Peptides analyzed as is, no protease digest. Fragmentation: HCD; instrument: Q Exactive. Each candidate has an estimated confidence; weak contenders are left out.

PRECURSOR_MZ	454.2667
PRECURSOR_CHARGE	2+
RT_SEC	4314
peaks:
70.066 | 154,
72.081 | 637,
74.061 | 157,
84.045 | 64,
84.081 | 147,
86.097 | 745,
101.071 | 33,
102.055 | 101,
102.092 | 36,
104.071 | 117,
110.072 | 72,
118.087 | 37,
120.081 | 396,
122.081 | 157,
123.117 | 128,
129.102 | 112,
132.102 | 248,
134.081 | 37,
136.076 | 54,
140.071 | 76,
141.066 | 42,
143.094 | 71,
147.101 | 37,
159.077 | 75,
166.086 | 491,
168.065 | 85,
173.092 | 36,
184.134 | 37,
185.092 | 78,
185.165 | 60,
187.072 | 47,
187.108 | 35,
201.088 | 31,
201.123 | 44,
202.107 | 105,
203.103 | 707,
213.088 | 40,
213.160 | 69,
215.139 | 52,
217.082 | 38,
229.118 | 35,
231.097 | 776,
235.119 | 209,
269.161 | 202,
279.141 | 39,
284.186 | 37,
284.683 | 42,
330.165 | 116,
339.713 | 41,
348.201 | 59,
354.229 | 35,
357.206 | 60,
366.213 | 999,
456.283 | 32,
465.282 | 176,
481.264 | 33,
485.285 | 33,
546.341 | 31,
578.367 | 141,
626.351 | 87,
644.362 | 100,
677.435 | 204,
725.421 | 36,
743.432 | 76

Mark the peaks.
- 132.102: y1 +L
- 269.161: y2 +H
- 366.213: y3 +P
- 465.282: y4 +V
- 578.367: y5 +I
- 677.435: y6 +V
- 231.097: b2 +TE
- 330.165: b3 +V
- 348.201: y3-H2O
- 213.088: b2-H2O
- 74.061: a1
- 203.103: a2
- 185.165: VI-CO internal
- 201.123: EV-CO internal
- 213.160: VI internal
- 229.118: EV internal
- 235.119: PH internal
- 70.066: imm. P
- 72.081: imm. V
- 84.045: imm. E-H2O
- 86.097: imm. L/I
- 102.055: imm. E
- 110.072: imm. H

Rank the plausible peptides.
1) TEVIVPHL (confidence 99%)

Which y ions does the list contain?
y1, y2, y3, y4, y5 and y6.

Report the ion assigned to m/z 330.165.
The ion b3 gives the peak at m/z 330.165; it corresponds to the first 3 residues (TEV), charge 1+.